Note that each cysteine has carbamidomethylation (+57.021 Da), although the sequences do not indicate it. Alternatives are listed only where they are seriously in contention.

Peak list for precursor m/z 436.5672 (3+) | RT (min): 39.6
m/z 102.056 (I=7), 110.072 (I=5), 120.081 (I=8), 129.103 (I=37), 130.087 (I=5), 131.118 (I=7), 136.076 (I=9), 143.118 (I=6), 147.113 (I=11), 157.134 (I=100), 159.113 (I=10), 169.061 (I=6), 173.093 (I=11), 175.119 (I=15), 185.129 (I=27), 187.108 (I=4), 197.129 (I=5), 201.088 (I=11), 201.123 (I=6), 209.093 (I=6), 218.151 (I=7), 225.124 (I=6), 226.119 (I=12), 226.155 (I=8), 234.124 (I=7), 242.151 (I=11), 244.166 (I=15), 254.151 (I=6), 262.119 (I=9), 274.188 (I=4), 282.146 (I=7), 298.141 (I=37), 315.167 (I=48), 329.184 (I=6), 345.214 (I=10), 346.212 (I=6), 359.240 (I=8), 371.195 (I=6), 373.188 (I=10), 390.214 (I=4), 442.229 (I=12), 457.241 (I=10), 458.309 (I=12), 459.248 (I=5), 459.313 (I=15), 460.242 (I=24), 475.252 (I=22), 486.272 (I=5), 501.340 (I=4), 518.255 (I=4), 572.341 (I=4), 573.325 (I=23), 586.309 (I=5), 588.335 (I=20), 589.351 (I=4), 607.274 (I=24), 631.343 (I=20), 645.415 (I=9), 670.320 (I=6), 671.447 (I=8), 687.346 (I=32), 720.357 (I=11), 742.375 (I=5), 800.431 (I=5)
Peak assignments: imm(E) (102.056), y1-18 (129.103), y1-17 (130.087), imm(Y) (136.076), y1 (147.113), y2-17 (201.123), y2 (218.151), b3 (329.184), y3 (346.212), y4-18 (457.241), y4 (475.252), y5 (588.335), b5 (607.274), b6 (720.357)
Possible sequences: {"KEAYDIIEQAK": "99%"}
Modified residues: none; Chemical formula: C58H94N14O20; Cleavages seen: 7 of 10; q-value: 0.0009; From protein: ATP synthase subunit b (atpF, A0ABT6TVM2); Position in protein: 71-81

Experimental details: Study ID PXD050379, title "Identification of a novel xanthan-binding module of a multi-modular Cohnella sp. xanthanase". Sample origin: Cohnella sp. The digestion used trypsin. Fragment spectra were generated by HCD and measured on Q Exactive HF.